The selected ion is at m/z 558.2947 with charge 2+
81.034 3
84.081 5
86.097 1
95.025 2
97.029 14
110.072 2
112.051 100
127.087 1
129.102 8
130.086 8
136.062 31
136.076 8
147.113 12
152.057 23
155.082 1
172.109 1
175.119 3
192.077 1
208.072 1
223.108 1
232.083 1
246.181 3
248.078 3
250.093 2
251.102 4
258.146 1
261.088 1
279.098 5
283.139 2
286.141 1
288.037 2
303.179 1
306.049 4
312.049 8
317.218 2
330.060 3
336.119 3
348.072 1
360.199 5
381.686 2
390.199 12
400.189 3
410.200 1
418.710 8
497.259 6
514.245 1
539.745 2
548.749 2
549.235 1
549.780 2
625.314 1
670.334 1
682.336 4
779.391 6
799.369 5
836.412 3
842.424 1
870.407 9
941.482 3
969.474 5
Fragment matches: 147.113 = y1 +K; 246.181 = y2 +V; 317.218 = y3 +A; 286.141 = b3 +(fo)-SAV; 670.334 = b6 +NRN; 799.369 = b7 +E; 870.407 = b8 +A; 969.474 = b9 +V; 129.102 = y1-H2O; 130.086 = y1-NH3; 258.146 = a3; 941.482 = a9; 549.780 = precursor-NH3²⁺; 84.081 = imm(K-NH3)
Ranking: {"(fo)-SAVNRNEAVK": 0.35}
Observed mass: 1114.575 Da

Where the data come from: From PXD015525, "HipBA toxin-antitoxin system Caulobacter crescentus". The sample comes from Caulobacter vibrioides NA1000. Enzymatic digestion was performed using trypsin. The measurements used Q Exactive as the mass spectrometer and HCD for fragmentation.